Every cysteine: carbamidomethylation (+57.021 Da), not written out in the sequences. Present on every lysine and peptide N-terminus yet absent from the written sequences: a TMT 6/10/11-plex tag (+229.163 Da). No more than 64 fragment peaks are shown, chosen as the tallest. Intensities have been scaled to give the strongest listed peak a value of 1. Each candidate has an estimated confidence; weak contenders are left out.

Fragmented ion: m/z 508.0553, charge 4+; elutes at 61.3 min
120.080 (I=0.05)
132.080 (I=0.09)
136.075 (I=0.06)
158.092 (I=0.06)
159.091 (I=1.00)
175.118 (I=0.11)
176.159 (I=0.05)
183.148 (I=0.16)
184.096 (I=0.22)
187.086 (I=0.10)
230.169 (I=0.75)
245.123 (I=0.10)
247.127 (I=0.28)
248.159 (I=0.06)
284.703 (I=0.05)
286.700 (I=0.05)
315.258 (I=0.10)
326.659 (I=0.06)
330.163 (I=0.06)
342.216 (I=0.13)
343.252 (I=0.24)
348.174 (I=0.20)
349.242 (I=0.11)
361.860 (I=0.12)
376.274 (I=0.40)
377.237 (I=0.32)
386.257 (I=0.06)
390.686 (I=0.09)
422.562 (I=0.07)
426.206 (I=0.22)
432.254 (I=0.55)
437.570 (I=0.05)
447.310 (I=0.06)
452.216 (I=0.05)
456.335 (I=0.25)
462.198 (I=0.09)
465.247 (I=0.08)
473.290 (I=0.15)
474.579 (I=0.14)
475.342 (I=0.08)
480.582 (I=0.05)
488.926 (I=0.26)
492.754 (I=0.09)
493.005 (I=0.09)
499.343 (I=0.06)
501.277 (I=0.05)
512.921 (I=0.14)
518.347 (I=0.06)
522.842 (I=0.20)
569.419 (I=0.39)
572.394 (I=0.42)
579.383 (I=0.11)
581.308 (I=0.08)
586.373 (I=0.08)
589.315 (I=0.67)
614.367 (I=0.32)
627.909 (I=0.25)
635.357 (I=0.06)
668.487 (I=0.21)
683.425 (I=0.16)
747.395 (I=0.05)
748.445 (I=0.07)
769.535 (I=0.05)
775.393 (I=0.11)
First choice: FPDWPIKDPVK
Probability correct: 0.99
Formula: C90[13C]12H156N17[15N]3O22
Precursor error: -4.7 ppm
Fragment ions:
376.27 → y1+
475.34 → y2+
572.39 → y3+
286.70 → y3++
522.84 → y5++
579.38 → y6++
627.91 → y7++
377.24 → b1+
589.32 → b3+
775.39 → b4+
349.24 → a1+
747.40 → a4+
586.37 → internal IKD
683.43 → internal PIKD
120.08 → immonium F
159.09 → immonium W
230.17 → tag ion

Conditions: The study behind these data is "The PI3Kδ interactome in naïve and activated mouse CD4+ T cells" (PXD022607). The sample was sourced from Mus musculus. Experimental condition: material: CD4+ T cell blasts; extract: streptavidin affinity purification; mixed: p110δ-AviTag vs control pull-down, unstimulated vs TCR-stimulated. Proteins were cut into peptides with trypsin. Which instrument and fragmentation? Q Exactive Plus and HCD.